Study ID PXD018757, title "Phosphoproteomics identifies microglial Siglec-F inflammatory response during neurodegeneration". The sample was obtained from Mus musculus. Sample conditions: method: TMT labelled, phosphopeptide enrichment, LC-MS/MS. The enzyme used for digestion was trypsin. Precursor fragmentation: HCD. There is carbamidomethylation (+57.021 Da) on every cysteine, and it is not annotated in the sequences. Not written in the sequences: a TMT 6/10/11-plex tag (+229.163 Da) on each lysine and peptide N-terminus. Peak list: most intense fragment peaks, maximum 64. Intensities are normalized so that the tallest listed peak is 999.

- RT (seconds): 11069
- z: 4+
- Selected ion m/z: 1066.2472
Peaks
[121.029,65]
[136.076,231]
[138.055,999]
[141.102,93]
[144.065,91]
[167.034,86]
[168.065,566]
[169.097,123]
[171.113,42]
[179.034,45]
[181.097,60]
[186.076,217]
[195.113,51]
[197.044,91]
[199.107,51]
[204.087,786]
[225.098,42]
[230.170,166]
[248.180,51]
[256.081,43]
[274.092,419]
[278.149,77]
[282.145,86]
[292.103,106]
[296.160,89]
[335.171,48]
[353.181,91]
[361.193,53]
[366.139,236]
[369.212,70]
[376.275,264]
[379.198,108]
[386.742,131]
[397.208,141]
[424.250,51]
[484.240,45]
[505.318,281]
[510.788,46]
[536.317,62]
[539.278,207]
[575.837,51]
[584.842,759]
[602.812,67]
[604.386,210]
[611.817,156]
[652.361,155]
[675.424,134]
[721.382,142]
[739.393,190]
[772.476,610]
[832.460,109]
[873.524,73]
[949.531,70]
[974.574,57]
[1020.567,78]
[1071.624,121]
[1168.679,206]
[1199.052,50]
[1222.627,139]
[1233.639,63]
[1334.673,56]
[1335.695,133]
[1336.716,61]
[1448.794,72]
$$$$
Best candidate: GHDLSPLASDILTNTS(ph)GS(ph)MDEGDDYLPPTTPAVEK
Assignment confidence: 25%
Alternative assignments: GHDLSPLASDILTNT(ph)S(ph)GSMDEGDDYLPPTTPAVEK (prob. 15%); GHDLSPLASDILTNT(ph)SGS(ph)MDEGDDYLPPTTPAVEK (prob. 15%); GHDLSPLASDILT(ph)NTS(ph)GSMDEGDDYLPPTTPAVEK (prob. 10%)
Same sequence; the site is what is uncertain.
Neutral mass: 4260.960 Da
Identified fragments (first sequence):
- 376.275: y1
- 505.318: y2
- 604.386: y3
- 675.424: y4
- 772.476: y5
- 386.742: y5^2
- 873.524: y6
- 974.574: y7
- 1071.624: y8
- 536.317: y8^2
- 1168.679: y9
- 584.842: y9^2
- 424.250: b2
- 539.278: b3
- 652.361: b4
- 739.393: b5
- 949.531: b7
- 1020.567: b8
- 510.788: b8^2
- 1222.627: b10
- 611.817: b10^2
- 1448.794: b12
- 575.837: y9-18^2
- 721.382: b5-18
- 361.193: b5-18^2
- 602.812: b10-18^2
- 141.102: internal-PA-28
- 169.097: internal-PA
- 171.113: internal-AV
- 181.097: internal-PT-18
- 195.113: internal-PP
- 199.107: internal-PT
- 278.149: internal-PPT-18
- 296.160: internal-PPT
- 369.212: internal-SPLA
- 397.208: internal-PPTT
- 484.240: internal-PLASD
- 136.076: Imm-Y
- 230.170: tag ion